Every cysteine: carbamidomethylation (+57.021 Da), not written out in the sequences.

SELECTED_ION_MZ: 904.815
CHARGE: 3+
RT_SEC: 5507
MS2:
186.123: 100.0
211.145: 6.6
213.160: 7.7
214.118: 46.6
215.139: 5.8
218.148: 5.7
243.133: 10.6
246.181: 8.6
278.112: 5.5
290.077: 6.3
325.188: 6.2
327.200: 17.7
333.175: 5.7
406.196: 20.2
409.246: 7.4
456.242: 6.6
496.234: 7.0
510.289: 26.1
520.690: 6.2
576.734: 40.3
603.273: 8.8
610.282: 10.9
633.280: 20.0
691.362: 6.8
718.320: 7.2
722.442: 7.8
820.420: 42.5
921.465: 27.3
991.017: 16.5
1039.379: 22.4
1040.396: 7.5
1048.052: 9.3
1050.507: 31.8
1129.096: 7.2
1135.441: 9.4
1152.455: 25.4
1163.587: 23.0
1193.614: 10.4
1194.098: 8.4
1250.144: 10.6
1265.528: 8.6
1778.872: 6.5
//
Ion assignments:
246.18 → y2 +VK
409.25 → y3 +Y
510.29 → y4 +T
722.44 → y6 +LV
991.02 → y17++
1129.10 → y19++ +YL
1193.61 → y20++ +E
1250.14 → y21++ +L
214.12 → b2 +NV
327.20 → b3 +L
456.24 → b4 +E
1778.87 → y15-H2O
186.12 → a2
213.16 → internal VL
215.14 → internal IT
243.13 → internal LE
406.20 → internal LEY
Matches:
1) NVLEYLAITEVVDRMEDLVTYVK | 90%
Molecular formula: C122H198N28O39S
Matched intensity: 47%
Backbone bonds with an ion: 8 of 22
Taxon: Dreissena polymorpha
Order not shown by the fragments: N1-V2, Y5-L6, A7-D17, L18-V19, V22-K23
Likely interfering peptide: CETSGNFENLLVALLETPINYDAK (3+, m/z 904.45): y2 218.15, y3 333.18, y5 610.28, y7 820.42, y8 921.47, b9 1039.38, y9 1050.51, b10 1152.46, y10 1163.59

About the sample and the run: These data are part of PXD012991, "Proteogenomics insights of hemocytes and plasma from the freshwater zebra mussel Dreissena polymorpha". Species of origin: Dreissena polymorpha. Digest: trypsin. Analysis was carried out on Q Exactive.